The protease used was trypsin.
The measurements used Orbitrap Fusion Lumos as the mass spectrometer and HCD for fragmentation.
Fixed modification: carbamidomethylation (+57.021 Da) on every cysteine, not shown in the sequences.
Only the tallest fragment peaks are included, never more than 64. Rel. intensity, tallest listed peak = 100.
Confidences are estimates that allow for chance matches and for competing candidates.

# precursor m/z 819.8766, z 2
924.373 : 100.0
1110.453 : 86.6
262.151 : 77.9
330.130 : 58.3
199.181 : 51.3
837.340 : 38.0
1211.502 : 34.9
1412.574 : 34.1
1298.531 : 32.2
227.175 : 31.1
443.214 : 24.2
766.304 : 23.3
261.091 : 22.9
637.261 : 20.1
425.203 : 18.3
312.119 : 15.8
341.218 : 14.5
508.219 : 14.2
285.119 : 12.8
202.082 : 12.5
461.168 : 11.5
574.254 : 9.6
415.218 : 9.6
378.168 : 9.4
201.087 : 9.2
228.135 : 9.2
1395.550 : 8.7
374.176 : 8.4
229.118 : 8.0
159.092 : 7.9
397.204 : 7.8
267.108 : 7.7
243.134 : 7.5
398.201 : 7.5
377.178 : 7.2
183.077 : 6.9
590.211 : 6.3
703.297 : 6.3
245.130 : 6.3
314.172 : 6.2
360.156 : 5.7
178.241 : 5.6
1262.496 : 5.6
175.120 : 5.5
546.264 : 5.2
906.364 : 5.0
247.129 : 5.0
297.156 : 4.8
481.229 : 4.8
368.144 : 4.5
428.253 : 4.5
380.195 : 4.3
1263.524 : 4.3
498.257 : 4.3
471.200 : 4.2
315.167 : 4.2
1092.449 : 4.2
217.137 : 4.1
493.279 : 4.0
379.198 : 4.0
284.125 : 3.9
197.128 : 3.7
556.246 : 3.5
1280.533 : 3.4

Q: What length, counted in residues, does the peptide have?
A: Its length is 14 residues.

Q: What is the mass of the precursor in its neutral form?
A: Applying (m/z − 1.00728) × 2 yields 1637.739 Da.

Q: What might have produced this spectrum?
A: LLNSTWSAEEMDSR
Reliability: 0.99

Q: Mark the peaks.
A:
924.373: y8
1110.453: y9
262.151: y2
330.130: internal AEE
199.181: a2
837.340: y7
1211.502: y10
1412.574: y12
1298.531: y11
227.175: b2
766.304: y6
261.091: internal EM
637.261: y5
312.119: internal AEE-H2O
341.218: b3
508.219: y4
202.082: internal NS
461.168: internal AEEM
201.087: internal AE
228.135: internal LN
1395.550: y12-NH3
159.092: immonium W
377.178: y3
183.077: internal AE-H2O
175.120: y1
906.364: y8-H2O
297.156: internal LNS-H2O
428.253: b4
315.167: internal LNS
1092.449: y9-H2O
1280.533: y11-H2O

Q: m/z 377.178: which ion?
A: m/z 377.178 is y3: the last 3 residues (DSR), charge 1+.